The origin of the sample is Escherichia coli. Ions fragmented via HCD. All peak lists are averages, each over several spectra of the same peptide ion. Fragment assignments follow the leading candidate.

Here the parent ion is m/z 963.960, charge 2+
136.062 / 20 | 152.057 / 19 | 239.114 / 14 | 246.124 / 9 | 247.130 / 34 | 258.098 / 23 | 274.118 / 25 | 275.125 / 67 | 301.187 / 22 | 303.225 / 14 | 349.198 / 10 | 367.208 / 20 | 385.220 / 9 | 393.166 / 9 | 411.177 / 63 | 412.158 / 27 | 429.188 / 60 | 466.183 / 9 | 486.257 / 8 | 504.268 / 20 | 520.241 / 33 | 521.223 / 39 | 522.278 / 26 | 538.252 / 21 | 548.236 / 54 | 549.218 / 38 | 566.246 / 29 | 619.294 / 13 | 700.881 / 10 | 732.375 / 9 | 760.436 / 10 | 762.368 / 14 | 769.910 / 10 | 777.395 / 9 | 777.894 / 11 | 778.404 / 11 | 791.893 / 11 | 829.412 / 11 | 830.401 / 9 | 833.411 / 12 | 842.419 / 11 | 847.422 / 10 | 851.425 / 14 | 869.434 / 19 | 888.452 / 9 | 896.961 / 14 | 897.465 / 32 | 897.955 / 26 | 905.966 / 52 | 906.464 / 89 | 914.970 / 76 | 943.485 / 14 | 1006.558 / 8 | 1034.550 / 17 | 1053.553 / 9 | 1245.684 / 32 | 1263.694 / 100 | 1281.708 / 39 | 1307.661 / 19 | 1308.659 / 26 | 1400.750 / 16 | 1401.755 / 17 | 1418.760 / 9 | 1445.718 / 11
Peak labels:
274.118	b2-H2O+
367.208	y3-H2O+
385.220	y3+
411.177	b3-H2O+
412.158	b3-NH3+
429.188	b3+
538.252	a4+
548.236	b4-H2O+
549.218	b4-NH3+
566.246	b4+
829.412	b7-H2O+
830.401	b7-NH3+
847.422	b7+
914.970	precursor-H3PO4++
943.485	b8-NH3+
1307.661	b11-H2O+
1308.659	b11-NH3+
First choice: QYHHPLAIHLDH[Phospho]HTK
Confidence in the match: fairly confident
Modified residues: phosphorylation on H12
Formula: C84H124N27O24P
Calculated mass: 1925.9050 Da
Explained intensity: 33%
Bonds covered: 4 of 14
Protein: D-tagatose-1,6-bisphosphate aldolase subunit GatY (gatY, P0C8J6)
Residues the ladder does not order: Q1-H3, P5-A7, I8-H12, H13-K15